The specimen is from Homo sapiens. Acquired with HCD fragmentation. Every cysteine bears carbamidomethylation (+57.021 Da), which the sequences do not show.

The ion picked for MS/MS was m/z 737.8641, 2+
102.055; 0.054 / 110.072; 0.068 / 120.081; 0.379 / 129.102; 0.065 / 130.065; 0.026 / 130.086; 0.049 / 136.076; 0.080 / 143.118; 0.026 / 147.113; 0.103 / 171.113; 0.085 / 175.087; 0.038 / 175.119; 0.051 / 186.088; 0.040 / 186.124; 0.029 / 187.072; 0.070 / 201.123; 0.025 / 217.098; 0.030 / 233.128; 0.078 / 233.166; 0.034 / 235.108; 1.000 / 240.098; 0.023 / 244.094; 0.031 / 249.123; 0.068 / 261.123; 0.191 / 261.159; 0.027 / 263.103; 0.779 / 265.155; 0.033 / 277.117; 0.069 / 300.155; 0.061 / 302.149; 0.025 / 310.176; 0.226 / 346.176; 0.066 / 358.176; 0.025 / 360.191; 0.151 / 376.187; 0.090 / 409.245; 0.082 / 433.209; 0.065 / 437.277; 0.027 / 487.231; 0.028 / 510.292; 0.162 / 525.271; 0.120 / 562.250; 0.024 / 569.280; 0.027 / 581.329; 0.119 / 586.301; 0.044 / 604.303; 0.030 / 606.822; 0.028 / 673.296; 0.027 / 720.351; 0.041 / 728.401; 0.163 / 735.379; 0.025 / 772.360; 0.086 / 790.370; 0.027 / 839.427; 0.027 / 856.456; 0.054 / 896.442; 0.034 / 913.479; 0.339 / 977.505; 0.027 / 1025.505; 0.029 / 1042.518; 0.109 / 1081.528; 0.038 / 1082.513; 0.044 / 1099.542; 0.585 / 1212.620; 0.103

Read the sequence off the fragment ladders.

The precursor appears at m/z 737.8641 with charge 2+; its neutral mass is 1473.714 Da.

In the y series, reading runs from the C-terminus and begins at water plus a proton (19.018):
y1 147.113: +128.095 = K
y2 310.176: +163.063 = Y
y3 409.245: +99.069 = V
y4 510.292: +101.047 = T
y5 581.329: +71.037 = A
y6 728.401: +147.072 = F
y7 856.456: +128.055 = Q
y8 913.479: +57.023 = G
y9 1042.518: +129.039 = E
y10 1099.542: +57.024 = G
y11 1212.620: +113.078 = L/I
Last y ion to MH+: 262.10 = a gap (could be D + F, or M + M, in either order)

b ladder from the N-terminus, baseline proton = 1.007:
b2 263.103: +262.096 = a gap (could be D + F, or M + M, in either order)
b3 376.187: +113.084 = L/I
b4 433.209: +57.022 = G
b5 562.250: +129.041 = E

So far the sequence reads <262.096>LGEGQFATVYK, with masses in place of the unread parts. Read L as L or I.

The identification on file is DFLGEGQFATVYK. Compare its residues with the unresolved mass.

The gap of 262.096 is DF, calculated 262.095.
Calculated mass 1473.714 Da; observed 1473.714 Da.

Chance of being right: 99%
Ions assigned:
ion	m/z
y1	147.113
y2	310.176
y3	409.245
y4	510.292
y5	581.329
y6	728.401
y7	856.456
y8	913.479
y9	1042.518
y10	1099.542
y11	1212.620
y11^2	606.822
b2	263.103
b3	376.187
b4	433.209
b5	562.250
y1-H2O	129.102
y1-NH3	130.086
y7-NH3	839.427
y10-H2O	1081.528
y10-NH3	1082.513
b3-H2O	358.176
a2	235.108
LG-CO internal	143.118
LG internal	171.113
GQ internal	186.088
GE internal	187.072
TV internal	201.123
FL-CO internal	233.166
GEG internal	244.094
FL internal	261.159
LGE internal	300.155
imm(E)	102.055
imm(F)	120.081
imm(Y)	136.076